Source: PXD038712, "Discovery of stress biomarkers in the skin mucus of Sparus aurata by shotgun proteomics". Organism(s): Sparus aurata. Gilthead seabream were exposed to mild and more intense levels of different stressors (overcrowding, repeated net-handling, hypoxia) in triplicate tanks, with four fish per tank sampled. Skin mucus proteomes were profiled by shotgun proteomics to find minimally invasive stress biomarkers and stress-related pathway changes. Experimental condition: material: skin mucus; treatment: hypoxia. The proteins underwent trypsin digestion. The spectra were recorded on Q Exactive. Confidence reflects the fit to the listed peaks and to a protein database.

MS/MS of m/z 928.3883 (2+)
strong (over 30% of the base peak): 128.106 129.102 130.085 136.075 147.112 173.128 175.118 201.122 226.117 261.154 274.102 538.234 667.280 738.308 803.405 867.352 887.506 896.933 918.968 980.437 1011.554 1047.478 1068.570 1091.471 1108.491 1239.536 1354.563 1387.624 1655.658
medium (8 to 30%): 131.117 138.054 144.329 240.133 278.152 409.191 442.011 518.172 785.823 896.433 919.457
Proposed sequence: VTGDEDMQLEAEEMMK (prob. 99%)
Modified residues: none; Elemental formula: C74H122N18O31S3; Calculated monoisotopic mass: 1854.7686 Da; Mass error: -3.5 ppm; Explained intensity: 53%; Bonds covered: 12 of 15; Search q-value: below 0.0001; Source protein: N-acylglucosamine 2-epimerase (RENBP, A0A671Y073); Measured neutral mass: 1854.762 Da; Residues the ladder does not order: V1-T2, G3-E5
Peak labels: 129.102 y1-H2O; 130.085 y1-NH3; 147.112 y1; 173.128 a2; 201.122 b2; 240.133 b3-H2O; 274.102 TGD internal; 278.152 y2; 409.191 y3; 538.234 y4; 667.280 y5; 738.308 y6; 867.352 y7; 980.437 y8; 1091.471 y9-NH3; 1108.491 y9; 1239.536 y10; 1354.563 y11; 1655.658 y14